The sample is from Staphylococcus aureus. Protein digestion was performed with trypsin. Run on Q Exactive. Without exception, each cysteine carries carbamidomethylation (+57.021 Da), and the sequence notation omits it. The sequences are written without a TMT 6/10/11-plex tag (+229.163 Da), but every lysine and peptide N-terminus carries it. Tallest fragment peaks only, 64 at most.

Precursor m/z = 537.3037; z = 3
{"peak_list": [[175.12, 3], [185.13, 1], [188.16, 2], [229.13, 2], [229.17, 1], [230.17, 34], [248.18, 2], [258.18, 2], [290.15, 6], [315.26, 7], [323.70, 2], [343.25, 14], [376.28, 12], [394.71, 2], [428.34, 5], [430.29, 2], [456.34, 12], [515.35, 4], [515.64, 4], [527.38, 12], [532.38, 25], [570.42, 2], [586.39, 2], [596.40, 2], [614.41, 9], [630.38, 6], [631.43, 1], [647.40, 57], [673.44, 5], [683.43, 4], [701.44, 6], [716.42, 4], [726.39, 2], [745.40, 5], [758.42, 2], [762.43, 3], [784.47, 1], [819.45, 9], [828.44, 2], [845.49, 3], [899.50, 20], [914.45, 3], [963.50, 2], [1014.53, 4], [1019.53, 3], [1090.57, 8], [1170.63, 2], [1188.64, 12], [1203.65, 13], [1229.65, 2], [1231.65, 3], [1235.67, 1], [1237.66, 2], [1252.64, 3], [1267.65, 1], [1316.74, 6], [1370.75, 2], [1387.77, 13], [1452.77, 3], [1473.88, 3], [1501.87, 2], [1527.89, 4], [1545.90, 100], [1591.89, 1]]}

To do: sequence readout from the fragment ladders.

The precursor's neutral mass is 1608.889 Da, given m/z 537.3037 and charge 3+.

y series (read from the C-terminus; start 19.018, water plus a proton):
y1 376.28: +357.26 = K(+229.16)
y2 532.38: +156.10 = R
y3 647.40: +115.02 = D
y4 762.43: +115.03 = D
y? 1267.65: +505.22 = a gap of unknown composition
Last y ion to MH+: 342.25 = L/I with the terminal +229.16

b series from the N-terminal end, starting value H+ (1.007):
b1 343.25: +342.24 = L/I with the terminal +229.16
b2 456.34: +113.09 = L/I
b3 527.38: +71.04 = A
b4 614.41: +87.03 = S
b5 701.44: +87.03 = S
b7 963.50: +262.06 = a gap consistent with D + M(+15.99)
From the last b ion up to MH+ less water: 628.39 = a gap of unknown composition

From b 701.44, y 762.43 and the neutral mass: 147.03 = M(+15.99)

Assigned peptide LIASSM[Oxidation]DDRK, theoretical mass 1608.891 Da. The masses do not tell L from I, so that choice is not read from the ladders.

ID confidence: confident
Fragment matches:
376.28: y1
532.38: y2
647.40: y3
762.43: y4
1267.65: y9
343.25: b1
456.34: b2
527.38: b3
614.41: b4
701.44: b5
963.50: b7
515.35: y2-NH3
258.18: y2-NH3++
630.38: y3-NH3
745.40: y4-NH3
1019.53: y7-CH4SO
1090.57: y8-CH4SO
1203.65: y9-CH4SO
596.40: b4-H2O
683.43: b5-H2O
784.47: b6-CH4SO
899.50: b7-CH4SO
1014.53: b8-CH4SO
1170.63: b9-CH4SO
315.26: a1
428.34: a2
673.44: a5
230.17: whole tag